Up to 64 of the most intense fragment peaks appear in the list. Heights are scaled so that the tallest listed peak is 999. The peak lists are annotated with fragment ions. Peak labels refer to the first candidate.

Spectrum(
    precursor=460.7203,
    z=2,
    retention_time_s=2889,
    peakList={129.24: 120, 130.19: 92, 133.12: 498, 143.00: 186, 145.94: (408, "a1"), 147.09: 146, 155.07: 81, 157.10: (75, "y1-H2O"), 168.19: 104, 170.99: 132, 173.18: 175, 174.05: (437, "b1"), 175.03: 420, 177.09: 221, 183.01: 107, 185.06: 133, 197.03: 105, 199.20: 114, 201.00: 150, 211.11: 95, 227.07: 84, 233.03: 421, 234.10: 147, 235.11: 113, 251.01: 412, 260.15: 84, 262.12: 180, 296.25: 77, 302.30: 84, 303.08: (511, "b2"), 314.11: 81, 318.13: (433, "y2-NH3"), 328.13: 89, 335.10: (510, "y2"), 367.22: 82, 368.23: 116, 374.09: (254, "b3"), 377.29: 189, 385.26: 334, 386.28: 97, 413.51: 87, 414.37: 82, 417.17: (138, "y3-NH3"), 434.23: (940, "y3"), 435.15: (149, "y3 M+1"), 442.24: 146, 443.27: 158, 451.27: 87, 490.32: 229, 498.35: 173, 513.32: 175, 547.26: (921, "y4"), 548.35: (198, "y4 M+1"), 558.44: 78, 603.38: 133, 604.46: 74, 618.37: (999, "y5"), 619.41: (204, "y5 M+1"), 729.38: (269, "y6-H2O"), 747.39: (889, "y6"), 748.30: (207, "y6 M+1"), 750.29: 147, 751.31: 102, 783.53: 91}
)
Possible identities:
  (ac)-MEALVC(cam)R	near certain, 99%
Calculated mass: 919.4256 Da
Intensity explained: 51%
Measured neutral mass: 919.426 Da

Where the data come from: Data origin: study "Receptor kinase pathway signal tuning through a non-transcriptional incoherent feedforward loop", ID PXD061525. The specimen is from Arabidopsis thaliana. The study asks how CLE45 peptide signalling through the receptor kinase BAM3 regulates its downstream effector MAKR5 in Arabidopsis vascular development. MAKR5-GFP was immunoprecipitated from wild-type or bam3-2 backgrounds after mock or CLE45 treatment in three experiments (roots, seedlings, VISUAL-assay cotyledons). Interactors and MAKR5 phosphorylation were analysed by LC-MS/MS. The sample: treatment: CLE45 peptide; material: roots; dose: 20 nM; time: 3 h treatment; extract: anti-GFP immunoprecipitate, gel lane 15-250 kDa. Digestion was done with trypsin. Measured on Orbitrap Fusion. Expect fragment mass errors of up to 0.5 m/z.